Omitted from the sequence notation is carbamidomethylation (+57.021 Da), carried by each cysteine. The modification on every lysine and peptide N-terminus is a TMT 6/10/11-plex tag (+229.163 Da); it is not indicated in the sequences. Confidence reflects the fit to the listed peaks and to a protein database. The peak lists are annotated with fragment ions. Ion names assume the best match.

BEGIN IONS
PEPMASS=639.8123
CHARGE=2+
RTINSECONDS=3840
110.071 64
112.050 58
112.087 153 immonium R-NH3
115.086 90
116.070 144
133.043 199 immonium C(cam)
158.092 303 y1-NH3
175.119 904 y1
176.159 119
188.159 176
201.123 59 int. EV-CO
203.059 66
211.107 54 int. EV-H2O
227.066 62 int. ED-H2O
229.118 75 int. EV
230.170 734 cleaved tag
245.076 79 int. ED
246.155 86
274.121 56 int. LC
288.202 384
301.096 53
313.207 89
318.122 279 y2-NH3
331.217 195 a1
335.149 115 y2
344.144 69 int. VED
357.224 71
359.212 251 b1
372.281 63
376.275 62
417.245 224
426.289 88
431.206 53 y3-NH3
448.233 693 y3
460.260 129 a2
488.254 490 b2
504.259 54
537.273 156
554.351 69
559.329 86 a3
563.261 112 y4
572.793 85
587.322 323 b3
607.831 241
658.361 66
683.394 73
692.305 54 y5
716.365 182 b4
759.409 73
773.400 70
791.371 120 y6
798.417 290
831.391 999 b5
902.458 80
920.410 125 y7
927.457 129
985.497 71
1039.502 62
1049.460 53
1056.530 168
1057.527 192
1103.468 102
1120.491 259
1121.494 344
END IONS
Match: EEVEDLCR
Confidence: confident, 99%
Calculated mass: 1277.6125 Da
Explained intensity: 61%
From protein: Delta-1-pyrroline-5-carboxylate synthase (ALDH18A1, P54886)
Protein positions: 540-547

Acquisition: Sample origin: Homo sapiens. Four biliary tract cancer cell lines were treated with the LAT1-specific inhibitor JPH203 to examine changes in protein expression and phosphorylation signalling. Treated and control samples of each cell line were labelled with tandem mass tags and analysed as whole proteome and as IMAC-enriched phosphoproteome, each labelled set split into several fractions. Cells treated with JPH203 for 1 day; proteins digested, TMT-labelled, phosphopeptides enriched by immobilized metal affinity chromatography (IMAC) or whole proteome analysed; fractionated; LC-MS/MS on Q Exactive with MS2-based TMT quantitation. Experimental condition: strain: KKU-213; material: biliary tract cancer cells; extract: whole proteome. The sample was digested using trypsin. Instrument of acquisition: Q Exactive.